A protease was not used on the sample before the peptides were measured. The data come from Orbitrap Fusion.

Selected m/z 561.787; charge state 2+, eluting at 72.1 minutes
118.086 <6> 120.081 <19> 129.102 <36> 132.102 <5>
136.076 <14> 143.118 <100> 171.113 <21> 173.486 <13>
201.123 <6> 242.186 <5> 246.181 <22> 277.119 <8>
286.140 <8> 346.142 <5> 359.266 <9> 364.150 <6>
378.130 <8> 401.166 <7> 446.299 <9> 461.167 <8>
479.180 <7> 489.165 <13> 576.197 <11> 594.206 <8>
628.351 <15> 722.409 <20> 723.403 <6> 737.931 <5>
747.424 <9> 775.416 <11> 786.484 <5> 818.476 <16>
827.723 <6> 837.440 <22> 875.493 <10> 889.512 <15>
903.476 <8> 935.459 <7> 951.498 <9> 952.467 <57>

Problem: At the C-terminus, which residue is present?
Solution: Valine, i.e. V.

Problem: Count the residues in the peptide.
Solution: Residue count: 10.

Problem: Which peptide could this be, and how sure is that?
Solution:
#1 GLDDFESLKV (99%)

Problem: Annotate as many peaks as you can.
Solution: {"y1": 118.086, "y2": 246.181, "y3": 359.266, "y4": 446.299, "y6": 722.409, "y7": 837.440, "y8": 952.467, "b2": 171.113, "b3": 286.140, "b4": 401.166, "a2": 143.118, "int SL": 201.123, "int LK": 242.186, "int FE": 277.119, "int FES-H2O": 346.142, "int FES": 364.150, "int DDF": 378.130, "int DFES": 479.180, "F immonium": 120.081}

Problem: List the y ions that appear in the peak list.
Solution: y1, y2, y3, y4, y6, y7 and y8.

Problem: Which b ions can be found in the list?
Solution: b2, b3 and b4.

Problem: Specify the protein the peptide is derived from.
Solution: Serine/threonine-protein kinase 38-like (STK38L, Q9Y2H1), residues 86 to 95.